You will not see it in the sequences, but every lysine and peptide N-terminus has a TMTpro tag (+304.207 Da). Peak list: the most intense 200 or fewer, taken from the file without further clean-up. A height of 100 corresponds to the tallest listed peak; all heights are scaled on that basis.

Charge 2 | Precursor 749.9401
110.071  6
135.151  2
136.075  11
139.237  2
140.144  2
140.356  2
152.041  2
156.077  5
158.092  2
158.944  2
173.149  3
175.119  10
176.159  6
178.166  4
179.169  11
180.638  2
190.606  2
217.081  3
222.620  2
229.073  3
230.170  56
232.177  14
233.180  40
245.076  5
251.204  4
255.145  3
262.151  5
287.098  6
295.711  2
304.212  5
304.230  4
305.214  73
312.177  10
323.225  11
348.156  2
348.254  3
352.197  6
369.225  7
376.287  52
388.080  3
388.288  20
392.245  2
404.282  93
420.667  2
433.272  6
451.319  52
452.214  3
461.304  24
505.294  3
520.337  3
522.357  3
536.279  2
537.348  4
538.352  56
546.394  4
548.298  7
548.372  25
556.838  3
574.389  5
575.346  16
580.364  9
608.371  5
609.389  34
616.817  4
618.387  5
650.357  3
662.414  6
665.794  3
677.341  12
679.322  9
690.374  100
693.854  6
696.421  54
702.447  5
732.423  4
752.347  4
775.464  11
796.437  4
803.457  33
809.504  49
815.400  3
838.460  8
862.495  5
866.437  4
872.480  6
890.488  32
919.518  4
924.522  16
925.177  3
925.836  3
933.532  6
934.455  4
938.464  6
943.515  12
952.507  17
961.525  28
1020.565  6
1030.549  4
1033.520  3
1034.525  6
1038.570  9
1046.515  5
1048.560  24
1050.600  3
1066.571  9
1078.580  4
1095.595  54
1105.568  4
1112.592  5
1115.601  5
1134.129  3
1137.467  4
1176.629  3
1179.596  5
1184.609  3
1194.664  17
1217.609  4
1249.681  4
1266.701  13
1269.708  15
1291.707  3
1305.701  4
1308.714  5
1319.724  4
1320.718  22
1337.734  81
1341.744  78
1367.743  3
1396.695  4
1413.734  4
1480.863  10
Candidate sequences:
1) VGNDLSASK (99%)
Elemental formula: C52[13C]14H113N13[15N]4O21 | Mass error: +0.6 ppm | Matched intensity: 52% | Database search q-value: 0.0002 | Protein: Interferon-induced very large GTPase 1 (Gvin1, Q80SU7) | Precursor neutral mass: 1497.866 Da | Order taken from the database: none
Assignments: y(1) 451.319; y(2) 538.352; y(3) 609.389; y(4) 696.421; y(5) 809.504; y(6) 924.522; y(7) 1038.570; y(8) 1095.595; y(8)^2 548.298; b(1) 404.282; b(2) 461.304; b(3) 575.346; b(4) 690.374; b(5) 803.457; b(6) 890.488; b(7) 961.525; b(8) 1048.560; y(2)-18 520.337; y(7)-18 1020.565; b(6)-18 872.480; b(7)-18 943.515; b(8)-18 1030.549; a(1) 376.287; a(5) 775.464; a(6) 862.495; a(7) 933.532; int GND 287.098; whole tag 305.214; reporter ion 135.151

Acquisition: This sample is of Mus musculus origin. Digestion of the proteins employed trypsin. Instrument | Orbitrap Fusion Lumos.